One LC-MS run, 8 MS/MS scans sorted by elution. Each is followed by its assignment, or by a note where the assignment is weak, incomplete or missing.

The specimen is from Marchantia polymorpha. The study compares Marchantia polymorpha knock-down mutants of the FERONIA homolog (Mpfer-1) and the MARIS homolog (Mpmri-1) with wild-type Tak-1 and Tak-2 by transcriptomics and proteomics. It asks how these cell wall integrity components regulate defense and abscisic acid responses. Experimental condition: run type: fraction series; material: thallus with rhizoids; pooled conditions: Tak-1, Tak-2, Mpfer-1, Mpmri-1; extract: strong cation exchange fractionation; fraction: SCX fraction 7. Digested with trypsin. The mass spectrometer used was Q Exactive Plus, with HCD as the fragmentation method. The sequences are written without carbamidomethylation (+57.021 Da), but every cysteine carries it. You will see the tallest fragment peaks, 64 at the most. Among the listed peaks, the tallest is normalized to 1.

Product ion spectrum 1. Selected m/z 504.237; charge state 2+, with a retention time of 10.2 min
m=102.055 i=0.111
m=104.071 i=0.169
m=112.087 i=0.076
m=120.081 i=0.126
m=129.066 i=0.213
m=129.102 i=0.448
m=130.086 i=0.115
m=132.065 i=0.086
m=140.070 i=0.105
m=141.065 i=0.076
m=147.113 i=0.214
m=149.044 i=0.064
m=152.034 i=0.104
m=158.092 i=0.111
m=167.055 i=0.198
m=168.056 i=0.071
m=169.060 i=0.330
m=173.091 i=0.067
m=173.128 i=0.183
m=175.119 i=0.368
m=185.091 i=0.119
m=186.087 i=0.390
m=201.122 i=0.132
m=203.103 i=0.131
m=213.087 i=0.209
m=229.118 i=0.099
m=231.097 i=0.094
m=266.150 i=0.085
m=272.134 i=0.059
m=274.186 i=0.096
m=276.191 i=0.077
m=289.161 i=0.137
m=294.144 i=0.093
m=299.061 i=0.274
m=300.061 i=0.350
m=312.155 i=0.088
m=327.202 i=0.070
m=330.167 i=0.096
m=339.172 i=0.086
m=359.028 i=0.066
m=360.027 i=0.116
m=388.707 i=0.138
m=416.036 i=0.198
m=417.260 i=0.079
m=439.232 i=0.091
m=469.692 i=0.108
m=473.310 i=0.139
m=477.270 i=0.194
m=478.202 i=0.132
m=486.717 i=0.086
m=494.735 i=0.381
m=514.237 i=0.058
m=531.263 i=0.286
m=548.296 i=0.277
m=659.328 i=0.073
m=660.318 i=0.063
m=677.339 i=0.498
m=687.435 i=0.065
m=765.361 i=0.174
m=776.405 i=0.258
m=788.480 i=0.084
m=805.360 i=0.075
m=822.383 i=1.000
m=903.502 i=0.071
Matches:
1. GQGSFNQNR [90%]
Share of listed intensity explained: 30% | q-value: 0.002 | Observed mass: 1006.459 Da
Identified fragments: 112.087 immonium R-NH3 | 120.081 immonium F | 158.092 a2+ | 169.060 b2-NH3+ | 175.119 y1+ | 186.087 b2+ | 272.134 y2-NH3+ | 289.161 y2+ | 514.237 y4-NH3+ | 531.263 y4+ | 765.361 y6+ | 805.360 y7-NH3+ | 822.383 y7+

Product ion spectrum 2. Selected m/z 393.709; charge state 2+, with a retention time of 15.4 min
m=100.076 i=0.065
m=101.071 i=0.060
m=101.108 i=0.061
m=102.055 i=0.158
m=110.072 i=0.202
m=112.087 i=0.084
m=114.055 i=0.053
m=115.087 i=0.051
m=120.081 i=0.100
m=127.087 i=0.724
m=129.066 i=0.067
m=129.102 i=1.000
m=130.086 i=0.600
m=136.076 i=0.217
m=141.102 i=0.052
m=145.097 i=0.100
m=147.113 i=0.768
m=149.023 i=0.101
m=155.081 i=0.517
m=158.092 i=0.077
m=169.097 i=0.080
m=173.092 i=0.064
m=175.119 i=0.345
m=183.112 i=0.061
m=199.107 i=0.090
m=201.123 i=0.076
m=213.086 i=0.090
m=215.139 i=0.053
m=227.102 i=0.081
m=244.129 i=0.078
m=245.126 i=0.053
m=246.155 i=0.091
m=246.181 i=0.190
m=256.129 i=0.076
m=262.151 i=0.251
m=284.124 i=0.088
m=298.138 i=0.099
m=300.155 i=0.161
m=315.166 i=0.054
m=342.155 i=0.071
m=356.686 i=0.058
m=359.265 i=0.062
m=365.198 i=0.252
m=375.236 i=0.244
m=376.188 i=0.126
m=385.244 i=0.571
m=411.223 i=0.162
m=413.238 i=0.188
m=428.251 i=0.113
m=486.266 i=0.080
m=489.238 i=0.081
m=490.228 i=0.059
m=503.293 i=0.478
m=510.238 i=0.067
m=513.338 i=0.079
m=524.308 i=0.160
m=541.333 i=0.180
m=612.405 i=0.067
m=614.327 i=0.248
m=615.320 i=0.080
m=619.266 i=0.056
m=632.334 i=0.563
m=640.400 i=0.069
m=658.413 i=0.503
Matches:
1. GPEQLSR [95%]
Share of listed intensity explained: 37% | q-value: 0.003 | Observed mass: 785.403 Da
Identified fragments: 101.071 immonium Q | 102.055 immonium E | 112.087 immonium R-NH3 | 127.087 a2+ | 155.081 b2+ | 158.092 y1-NH3+ | 175.119 y1+ | 245.126 y2-NH3+ | 256.129 a3+ | 262.151 y2+ | 284.124 b3+ | 356.686 y6-NH3++ | 365.198 y6++ | 375.236 y3+ | 486.266 y4-NH3+ | 503.293 y4+ | 614.327 y5-H2O+ | 632.334 y5+
Another precursor seems to contribute: KGEILVK (2+, m/z 393.76): 147.113 y1+ | 246.181 y2+ | 315.166 b3+ | 359.265 y3+ | 428.251 b4+ | 541.333 b5+ | 640.400 b6+ | 658.413 y6+

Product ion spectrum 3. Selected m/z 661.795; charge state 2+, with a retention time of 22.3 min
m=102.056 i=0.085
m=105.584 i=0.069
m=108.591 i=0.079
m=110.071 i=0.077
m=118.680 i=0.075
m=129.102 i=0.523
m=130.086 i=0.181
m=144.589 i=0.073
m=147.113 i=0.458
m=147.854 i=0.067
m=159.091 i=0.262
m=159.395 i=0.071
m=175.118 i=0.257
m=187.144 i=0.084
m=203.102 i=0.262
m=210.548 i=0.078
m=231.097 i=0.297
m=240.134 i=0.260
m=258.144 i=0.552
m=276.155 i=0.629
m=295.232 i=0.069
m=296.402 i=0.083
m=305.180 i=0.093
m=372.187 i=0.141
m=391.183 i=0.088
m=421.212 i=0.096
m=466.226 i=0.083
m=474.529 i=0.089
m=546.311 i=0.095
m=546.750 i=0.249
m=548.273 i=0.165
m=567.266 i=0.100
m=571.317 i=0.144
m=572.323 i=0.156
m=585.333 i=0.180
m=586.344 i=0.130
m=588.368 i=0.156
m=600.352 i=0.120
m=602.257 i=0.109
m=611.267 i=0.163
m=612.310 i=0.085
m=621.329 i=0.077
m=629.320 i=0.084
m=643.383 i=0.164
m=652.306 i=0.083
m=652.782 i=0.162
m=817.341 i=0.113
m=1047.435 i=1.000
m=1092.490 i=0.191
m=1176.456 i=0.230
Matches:
1. TEWTREEDEK [75%]
Observed mass: 1321.575 Da
Identified fragments: 102.056 immonium E | 129.102 y1-H2O+ | 130.086 y1-NH3+ | 147.113 y1+ | 159.091 immonium W | 203.102 a2+ | 231.097 b2+ | 258.144 y2-H2O+ | 276.155 y2+ | 391.183 y3+ | 546.750 y8++ | 611.267 y9++ | 652.782 precursor-H2O++ | 1047.435 b8+ | 1092.490 y8+

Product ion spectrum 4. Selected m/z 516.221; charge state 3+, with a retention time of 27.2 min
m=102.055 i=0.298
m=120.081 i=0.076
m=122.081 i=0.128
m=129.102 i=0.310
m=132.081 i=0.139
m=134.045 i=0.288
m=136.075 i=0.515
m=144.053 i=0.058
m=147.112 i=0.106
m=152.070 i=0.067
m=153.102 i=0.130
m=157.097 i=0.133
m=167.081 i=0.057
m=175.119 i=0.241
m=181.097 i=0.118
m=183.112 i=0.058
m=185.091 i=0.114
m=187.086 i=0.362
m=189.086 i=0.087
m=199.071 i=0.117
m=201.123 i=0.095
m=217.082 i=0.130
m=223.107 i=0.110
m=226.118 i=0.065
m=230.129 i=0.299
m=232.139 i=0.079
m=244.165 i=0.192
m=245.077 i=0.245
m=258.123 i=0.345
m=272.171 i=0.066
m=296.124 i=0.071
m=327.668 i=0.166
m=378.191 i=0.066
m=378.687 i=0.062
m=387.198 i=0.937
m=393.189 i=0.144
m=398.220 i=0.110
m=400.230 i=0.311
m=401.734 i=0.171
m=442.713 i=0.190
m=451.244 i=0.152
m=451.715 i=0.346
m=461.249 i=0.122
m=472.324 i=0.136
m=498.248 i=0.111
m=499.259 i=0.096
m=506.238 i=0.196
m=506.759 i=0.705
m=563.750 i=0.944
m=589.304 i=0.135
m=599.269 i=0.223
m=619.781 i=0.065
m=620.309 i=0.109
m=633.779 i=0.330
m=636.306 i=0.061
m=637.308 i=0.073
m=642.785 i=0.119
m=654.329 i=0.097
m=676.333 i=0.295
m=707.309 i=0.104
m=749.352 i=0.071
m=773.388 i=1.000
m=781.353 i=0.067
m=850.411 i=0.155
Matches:
1. RRPEDMPEDASED [95%]
Share of listed intensity explained: 25% | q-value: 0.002 | Observed mass: 1545.641 Da
Identified fragments: 102.055 immonium E | 134.045 y1+ | 245.077 y2-H2O+ | 327.668 b5++ | 393.189 b6++ | 506.238 b8++ | 563.750 b9++ | 599.269 b10++ | 633.779 b11-H2O++ | 637.308 b5-NH3+ | 642.785 b11++ | 654.329 b5+ | 707.309 b12++

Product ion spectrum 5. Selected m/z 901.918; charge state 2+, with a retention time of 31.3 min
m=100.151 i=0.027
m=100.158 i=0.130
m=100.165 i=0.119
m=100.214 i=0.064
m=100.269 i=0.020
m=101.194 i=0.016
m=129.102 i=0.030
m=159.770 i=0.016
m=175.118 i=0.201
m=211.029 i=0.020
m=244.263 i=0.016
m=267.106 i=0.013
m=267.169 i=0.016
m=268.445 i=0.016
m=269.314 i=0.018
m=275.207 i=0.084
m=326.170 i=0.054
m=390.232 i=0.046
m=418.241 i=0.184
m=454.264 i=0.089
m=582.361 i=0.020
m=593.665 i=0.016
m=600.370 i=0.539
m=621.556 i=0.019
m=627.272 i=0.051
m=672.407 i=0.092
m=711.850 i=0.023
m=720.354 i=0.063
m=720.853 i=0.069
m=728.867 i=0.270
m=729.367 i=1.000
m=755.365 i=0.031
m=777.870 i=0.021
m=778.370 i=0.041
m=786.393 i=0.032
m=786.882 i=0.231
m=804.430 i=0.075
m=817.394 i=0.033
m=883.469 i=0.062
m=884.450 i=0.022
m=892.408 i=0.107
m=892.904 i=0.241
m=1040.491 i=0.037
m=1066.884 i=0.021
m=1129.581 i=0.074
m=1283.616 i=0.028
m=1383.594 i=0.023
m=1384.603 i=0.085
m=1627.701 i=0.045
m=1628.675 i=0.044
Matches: no reliable match
Observed mass: 1801.821 Da

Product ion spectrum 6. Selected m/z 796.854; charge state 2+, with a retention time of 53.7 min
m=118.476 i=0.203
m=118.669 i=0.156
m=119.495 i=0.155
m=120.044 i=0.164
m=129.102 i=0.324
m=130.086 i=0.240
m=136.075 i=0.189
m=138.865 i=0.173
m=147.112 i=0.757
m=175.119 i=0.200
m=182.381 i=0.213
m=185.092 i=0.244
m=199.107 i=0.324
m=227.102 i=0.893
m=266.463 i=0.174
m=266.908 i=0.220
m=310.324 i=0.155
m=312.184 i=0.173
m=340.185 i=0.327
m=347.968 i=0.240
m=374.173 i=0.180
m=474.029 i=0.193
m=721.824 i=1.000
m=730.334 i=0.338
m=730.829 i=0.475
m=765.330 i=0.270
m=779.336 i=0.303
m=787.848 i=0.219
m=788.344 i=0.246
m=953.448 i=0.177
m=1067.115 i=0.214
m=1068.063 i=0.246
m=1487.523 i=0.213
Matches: unknown
Observed mass: 1591.693 Da

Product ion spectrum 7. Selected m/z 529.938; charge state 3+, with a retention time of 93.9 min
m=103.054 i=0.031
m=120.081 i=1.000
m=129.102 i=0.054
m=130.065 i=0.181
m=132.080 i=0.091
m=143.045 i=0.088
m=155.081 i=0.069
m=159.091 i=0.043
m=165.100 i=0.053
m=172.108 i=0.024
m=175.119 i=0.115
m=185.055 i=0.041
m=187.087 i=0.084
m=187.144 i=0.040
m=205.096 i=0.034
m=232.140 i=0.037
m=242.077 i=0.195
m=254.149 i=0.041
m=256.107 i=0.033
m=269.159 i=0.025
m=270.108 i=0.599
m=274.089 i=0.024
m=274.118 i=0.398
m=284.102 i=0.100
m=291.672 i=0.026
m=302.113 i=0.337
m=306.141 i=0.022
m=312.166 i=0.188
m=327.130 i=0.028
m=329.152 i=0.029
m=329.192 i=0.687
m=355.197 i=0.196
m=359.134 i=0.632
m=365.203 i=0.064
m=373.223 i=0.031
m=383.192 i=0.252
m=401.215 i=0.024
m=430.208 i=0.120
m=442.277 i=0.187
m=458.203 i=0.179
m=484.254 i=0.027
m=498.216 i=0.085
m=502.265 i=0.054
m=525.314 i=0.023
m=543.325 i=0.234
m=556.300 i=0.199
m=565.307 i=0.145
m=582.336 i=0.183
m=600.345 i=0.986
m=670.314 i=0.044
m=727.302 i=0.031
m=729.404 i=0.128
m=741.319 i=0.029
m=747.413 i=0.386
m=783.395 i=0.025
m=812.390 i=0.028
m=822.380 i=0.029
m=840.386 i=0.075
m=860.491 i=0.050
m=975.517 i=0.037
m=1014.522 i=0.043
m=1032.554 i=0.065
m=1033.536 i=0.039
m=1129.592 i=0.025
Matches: unassigned
Observed mass: 1586.792 Da

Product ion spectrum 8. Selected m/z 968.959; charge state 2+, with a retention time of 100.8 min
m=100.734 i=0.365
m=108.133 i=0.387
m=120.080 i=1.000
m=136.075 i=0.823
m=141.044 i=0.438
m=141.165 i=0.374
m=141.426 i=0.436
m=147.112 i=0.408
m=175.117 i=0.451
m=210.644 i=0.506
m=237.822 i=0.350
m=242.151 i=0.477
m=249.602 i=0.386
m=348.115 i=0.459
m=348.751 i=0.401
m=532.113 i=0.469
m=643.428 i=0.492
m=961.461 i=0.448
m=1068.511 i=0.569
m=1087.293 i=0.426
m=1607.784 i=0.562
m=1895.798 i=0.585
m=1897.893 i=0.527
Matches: no peptide assigned
Observed mass: 1935.903 Da